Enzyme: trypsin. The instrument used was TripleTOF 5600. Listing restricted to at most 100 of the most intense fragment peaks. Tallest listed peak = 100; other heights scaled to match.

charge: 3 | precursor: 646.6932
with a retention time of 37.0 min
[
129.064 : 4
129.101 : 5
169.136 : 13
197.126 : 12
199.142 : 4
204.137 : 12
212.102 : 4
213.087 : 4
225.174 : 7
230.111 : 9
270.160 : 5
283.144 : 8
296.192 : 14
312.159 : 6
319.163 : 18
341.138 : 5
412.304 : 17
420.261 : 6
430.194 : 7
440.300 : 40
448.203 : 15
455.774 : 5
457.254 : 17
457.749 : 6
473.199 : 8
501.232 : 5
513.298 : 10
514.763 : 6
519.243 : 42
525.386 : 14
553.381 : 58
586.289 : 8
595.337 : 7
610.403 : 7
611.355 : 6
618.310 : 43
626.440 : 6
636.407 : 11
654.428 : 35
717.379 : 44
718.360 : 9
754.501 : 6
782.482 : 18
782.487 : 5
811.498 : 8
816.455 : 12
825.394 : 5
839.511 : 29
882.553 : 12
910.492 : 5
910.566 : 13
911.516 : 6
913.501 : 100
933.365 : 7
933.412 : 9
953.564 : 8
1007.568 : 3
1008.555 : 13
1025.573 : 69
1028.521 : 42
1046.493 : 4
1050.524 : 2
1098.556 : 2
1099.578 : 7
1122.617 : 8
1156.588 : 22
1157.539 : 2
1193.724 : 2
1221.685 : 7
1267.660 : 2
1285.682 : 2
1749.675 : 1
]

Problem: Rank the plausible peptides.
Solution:
- RIAVITQGADPVVVAEDGK - very high

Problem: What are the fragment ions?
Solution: y1-H2O = 129.101, y2 = 204.137, int DP = 213.087, int DPV = 312.159, y3 = 319.163, a4 = 412.304, b8²⁺ = 420.261, y4-H2O = 430.194, b4 = 440.300, y4 = 448.203, b9²⁺ = 455.774, y9²⁺ = 457.254, y5-H2O = 501.232, b10²⁺ = 513.298, y10²⁺ = 514.763, y5 = 519.243, a5 = 525.386, b5 = 553.381, b12²⁺ = 611.355, y6 = 618.310, a6 = 626.440, b6-H2O = 636.407, b6 = 654.428, y7 = 717.379, b7 = 782.487, y8 = 816.455, b8 = 839.511, y9 = 913.501, b10-H2O = 1007.568, b10-NH3 = 1008.555, b10 = 1025.573, y10 = 1028.521, y11 = 1099.578, b11 = 1122.617, y12 = 1156.588, b12 = 1221.685